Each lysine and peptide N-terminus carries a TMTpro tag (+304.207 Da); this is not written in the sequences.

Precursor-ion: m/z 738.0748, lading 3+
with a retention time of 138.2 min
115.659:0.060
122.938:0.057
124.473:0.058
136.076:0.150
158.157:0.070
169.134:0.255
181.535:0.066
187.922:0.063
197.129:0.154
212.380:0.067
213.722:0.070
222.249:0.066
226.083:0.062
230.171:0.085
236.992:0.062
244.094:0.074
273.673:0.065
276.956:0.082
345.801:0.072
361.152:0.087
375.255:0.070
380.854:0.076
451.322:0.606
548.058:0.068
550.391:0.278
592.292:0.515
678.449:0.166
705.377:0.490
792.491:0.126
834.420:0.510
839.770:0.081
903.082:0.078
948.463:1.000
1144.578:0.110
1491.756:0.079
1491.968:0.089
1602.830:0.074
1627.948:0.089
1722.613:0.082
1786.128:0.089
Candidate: DGDLENPVLYNGAVK
Est. probability: 99%
Competing matches: nothing close
Theoretical neutral mass: 2211.2032 Da
Precursor mass error: -0.3 ppm
Intensity explained: 70%
Bond coverage: 9 of 14
Species: Mus musculus
Precursor neutral mass: 2211.203 Da
Order taken from the database: D1-D3, P7-V8, L9-Y10, G12-A13
What each peak is:
mz,ion
948.463,b6
451.322,y1
592.292,b3
834.420,b5
705.377,b4
550.391,y2
169.134,int. PV-CO
678.449,y4
197.129,int. PV
136.076,imm Y
792.491,y5
1144.578,b8
244.094,int. EN
226.083,int. EN-H2O

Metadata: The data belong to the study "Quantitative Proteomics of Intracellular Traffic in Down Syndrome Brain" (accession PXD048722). Sample from Mus musculus. Recorded for this sample: strain: Ts65Dn x B6C3F1 offspring; material: cerebral cortex synaptic fraction; extract: Triton-insoluble synaptic fraction. The peptides result from digestion with trypsin. The experiment used Orbitrap Fusion as its mass spectrometer.